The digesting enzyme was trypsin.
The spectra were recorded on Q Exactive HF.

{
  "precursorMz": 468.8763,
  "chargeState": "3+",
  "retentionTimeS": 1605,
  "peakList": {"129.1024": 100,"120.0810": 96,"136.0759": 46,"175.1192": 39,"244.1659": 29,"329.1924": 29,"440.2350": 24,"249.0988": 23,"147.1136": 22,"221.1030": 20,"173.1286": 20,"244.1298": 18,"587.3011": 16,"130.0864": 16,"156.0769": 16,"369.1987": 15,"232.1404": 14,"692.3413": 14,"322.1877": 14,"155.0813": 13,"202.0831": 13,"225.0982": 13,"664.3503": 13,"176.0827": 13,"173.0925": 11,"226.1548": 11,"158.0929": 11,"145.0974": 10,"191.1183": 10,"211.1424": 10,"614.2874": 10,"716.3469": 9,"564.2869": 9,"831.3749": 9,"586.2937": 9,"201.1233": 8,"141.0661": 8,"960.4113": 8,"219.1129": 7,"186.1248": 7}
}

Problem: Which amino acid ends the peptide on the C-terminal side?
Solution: Arginine, written R.

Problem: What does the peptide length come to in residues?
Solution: 13 residues.

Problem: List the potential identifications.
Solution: ATSNAEDEFAHGR 99%

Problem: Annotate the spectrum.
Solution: [(175.1192, "y1+ +R"), (232.1404, "y2+ +G"), (369.1987, "y3+ +H"), (440.2350, "y4+ +A"), (587.3011, "y5+ +F"), (716.3469, "y6+ +E"), (831.3749, "y7+ +D"), (960.4113, "y8+ +E"), (173.0925, "b2+ +AT"), (158.0929, "y1-NH3+"), (155.0813, "b2-H2O+"), (145.0974, "a2+"), (120.0810, "imm. F")]

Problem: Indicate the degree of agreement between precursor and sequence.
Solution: The m/z should be 468.8761 in theory, so the error is +0.4 ppm.

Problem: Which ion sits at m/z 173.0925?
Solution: m/z 173.0925 corresponds to b2+, i.e. the first 2 residues (AT), charge 1+.

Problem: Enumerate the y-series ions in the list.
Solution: y1, y2, y3, y4, y5, y6, y7 and y8.